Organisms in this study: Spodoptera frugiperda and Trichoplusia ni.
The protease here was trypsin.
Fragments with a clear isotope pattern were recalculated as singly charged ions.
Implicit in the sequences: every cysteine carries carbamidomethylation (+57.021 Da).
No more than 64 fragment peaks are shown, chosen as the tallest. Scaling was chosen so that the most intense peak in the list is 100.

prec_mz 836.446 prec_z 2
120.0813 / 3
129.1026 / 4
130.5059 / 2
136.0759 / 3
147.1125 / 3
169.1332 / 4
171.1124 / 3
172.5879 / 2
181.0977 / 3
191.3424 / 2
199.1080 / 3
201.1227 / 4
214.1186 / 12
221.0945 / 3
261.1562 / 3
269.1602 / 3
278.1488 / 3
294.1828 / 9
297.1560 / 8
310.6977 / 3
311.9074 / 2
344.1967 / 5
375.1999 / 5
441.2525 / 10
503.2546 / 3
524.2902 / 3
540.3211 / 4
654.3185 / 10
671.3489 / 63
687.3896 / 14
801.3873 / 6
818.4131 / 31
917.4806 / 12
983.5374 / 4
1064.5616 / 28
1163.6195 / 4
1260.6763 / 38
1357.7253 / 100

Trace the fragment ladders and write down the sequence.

The precursor sits at m/z 836.446 with charge 2+, so the neutral mass is 1670.877 Da.

Here is the y series, read from the C-terminus and starting from water plus a proton (19.018):
y1 147.1125: +128.0947 = K
y2 261.1562: +114.0437 = N
y3 375.1999: +114.0437 = N
y4 503.2546: +128.0547 = Q
y6 671.3489: +168.0943 = a gap consistent with A + P
y7 818.4131: +147.0642 = F
y8 917.4806: +99.0675 = V
y9 1064.5616: +147.0810 = F
y10 1163.6195: +99.0579 = V
y11 1260.6763: +97.0568 = P
y12 1357.7253: +97.0490 = P
From the last y ion up to MH+: 314.16 = a gap consistent with K + W

These singly charged ions give only part of the sequence: (314.16 Da)PPVFVF(168.0943 Da)QNNK.

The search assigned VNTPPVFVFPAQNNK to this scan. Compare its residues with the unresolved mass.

- VNT: calculated 314.159, observed 314.16
- PA: calculated 168.090, observed 168.0943
Its calculated mass is 1670.878 Da, and the precursor gives 1670.877.

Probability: 99%
Fragment ions:
120.0813: imm. F
129.1026: y1-H2O
147.1125: y1
171.1124: TP-CO internal
181.0977: TP-H2O internal
199.1080: TP internal
214.1186: b2
261.1562: y2
294.1828: PPV internal
297.1560: b3-H2O
344.1967: PVF internal
375.1999: y3
441.2525: PPVF internal
503.2546: y4
540.3211: PPVFV internal
654.3185: y6-NH3
671.3489: y6
687.3896: PPVFVF internal
801.3873: y7-NH3
818.4131: y7
917.4806: y8
983.5374: b9-H2O
1064.5616: y9
1163.6195: y10
1260.6763: y11
1357.7253: y12